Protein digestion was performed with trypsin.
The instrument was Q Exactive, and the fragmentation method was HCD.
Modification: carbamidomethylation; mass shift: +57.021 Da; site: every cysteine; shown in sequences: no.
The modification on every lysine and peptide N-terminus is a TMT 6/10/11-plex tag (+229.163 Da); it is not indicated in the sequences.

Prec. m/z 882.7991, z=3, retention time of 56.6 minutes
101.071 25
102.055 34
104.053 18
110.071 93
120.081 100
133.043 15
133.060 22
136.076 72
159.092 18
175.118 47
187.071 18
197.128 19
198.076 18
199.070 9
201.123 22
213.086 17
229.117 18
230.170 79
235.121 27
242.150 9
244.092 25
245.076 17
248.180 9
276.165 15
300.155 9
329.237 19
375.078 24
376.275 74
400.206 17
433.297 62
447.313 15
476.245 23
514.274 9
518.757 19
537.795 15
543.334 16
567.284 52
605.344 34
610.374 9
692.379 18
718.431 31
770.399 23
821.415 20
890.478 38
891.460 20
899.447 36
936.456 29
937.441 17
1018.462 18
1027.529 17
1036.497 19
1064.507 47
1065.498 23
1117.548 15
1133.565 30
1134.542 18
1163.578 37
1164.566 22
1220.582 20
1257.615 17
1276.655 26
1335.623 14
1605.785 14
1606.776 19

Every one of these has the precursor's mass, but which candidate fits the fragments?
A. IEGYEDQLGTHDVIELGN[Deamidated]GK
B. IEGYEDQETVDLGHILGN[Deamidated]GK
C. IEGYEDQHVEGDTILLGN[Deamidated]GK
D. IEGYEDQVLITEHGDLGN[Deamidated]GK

Candidate D. Series b and y, matched ions: 8 for A, 8 for B, 8 for C and 14 for D.

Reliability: 98%
Ions assigned:
  101.071 imm. Q
  102.055 imm. E
  110.071 imm. H
  136.076 imm. Y
  230.170 cleaved tag
  376.275 y1
  433.297 y2
  514.274 y8++
  605.344 y4
  692.379 b4
  718.431 y5
  821.415 b5
  890.478 y7
  936.456 b6
  1027.529 y8
  1064.507 b7
  1163.578 b8
  1257.615 y10
  1276.655 b9